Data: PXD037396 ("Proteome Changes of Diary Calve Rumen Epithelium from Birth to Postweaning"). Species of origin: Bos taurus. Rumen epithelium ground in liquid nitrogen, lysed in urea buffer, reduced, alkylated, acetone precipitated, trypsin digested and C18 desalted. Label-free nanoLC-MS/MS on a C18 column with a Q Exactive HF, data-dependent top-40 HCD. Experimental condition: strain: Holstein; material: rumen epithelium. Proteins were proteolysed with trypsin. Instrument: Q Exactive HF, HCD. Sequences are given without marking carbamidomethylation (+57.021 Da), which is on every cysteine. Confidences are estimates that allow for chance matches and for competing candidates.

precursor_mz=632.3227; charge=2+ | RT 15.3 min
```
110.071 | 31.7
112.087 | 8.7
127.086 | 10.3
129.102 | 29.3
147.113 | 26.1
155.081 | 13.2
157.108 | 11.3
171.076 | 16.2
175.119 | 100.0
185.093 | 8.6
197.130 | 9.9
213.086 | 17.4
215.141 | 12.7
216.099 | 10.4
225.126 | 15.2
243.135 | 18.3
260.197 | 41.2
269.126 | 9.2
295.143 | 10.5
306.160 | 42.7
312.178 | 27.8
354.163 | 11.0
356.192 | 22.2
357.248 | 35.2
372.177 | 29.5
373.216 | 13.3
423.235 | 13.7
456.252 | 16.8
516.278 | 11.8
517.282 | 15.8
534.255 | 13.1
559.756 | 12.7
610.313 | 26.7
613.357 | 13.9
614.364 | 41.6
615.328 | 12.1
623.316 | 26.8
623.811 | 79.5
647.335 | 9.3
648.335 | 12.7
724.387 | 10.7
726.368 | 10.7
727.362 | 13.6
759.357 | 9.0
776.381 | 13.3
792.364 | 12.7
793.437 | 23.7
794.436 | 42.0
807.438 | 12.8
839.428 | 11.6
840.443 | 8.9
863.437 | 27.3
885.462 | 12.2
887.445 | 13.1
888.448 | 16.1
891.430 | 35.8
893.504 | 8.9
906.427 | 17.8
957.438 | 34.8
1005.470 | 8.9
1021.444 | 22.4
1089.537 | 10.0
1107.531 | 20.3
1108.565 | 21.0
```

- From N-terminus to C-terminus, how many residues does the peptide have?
  Number of residues: 11.

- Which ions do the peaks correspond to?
  y1 = 175.119, y3 = 373.216, y7 = 807.438, y10 = 1107.531, b7 = 792.364, b8 = 891.430, b10 = 1089.537, y1-H2O = 157.108, y3-NH3 = 356.192, a8 = 863.437, prec-H2O++ = 623.316, prec-NH3++ = 623.811, R-NH3 immonium = 112.087

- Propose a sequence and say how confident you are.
  RGNETSFVPTR
Confidence in the match: 99%

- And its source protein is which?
  Myosin-11 (MYH11, A0A3Q1LWN6), residues 1937 to 1947.

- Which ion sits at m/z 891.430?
  Assignment for m/z 891.430: b8, i.e. the first 8 residues (RGNETSFV), charge 1+.

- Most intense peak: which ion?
  At m/z 175.119 the ion is y1, which denotes the last residue (R), charge 1+.

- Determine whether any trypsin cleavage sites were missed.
  No cut occurred after R1, so the count is 1.